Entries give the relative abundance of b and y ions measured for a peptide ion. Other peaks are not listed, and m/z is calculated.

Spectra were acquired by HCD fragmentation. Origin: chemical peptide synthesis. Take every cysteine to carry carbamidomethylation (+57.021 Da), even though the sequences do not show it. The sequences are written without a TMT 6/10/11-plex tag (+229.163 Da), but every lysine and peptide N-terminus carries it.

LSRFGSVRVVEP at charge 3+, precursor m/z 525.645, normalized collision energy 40
116.071[1.000](y1)  293.697[0.296](b3 2+)  343.254[0.155](b1)  367.232[0.028](b4 2+)  395.742[0.042](b5 2+)  430.286[0.113](b2)  439.258[0.155](b6 2+)  488.793[0.183](b7 2+)  566.843[0.085](b8 2+)  599.351[0.042](y5)
616.377[0.042](b9 2+)  616.841[0.070](y11 2+)  665.911[0.028](b10 2+)  698.420[0.028](y6)  730.433[0.028](b11 2+)  785.452[0.042](y7)  842.473[0.127](y8)  989.541[0.141](y9)

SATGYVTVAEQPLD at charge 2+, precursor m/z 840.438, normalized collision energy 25
247.129[0.070](y2)  344.182[1.000](y3)  472.240[0.110](y4)  808.440[0.610](b6)  909.488[0.180](b7)  1008.556[0.200](b8)  1079.593[0.180](b9)  1208.636[0.200](b10)  1336.695[0.670](b11)

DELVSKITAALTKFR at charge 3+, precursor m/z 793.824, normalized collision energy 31
175.119[0.500](y1)  345.197[0.500](b1)  474.240[0.250](b2)  565.845[0.750](b6 2+)  587.324[0.250](b3)  622.387[1.000](b7 2+)  672.911[0.250](b8 2+)  686.392[0.250](b4)  708.429[0.250](b9 2+)  743.948[0.500](b10 2+)
780.493[0.250](y4)  847.540[0.750](y11 2+)  897.074[0.500](y12 2+)  953.616[0.250](y13 2+)  1018.138[0.500](y14 2+)  1103.177[0.250](b14 2+)  1136.699[0.250](y8)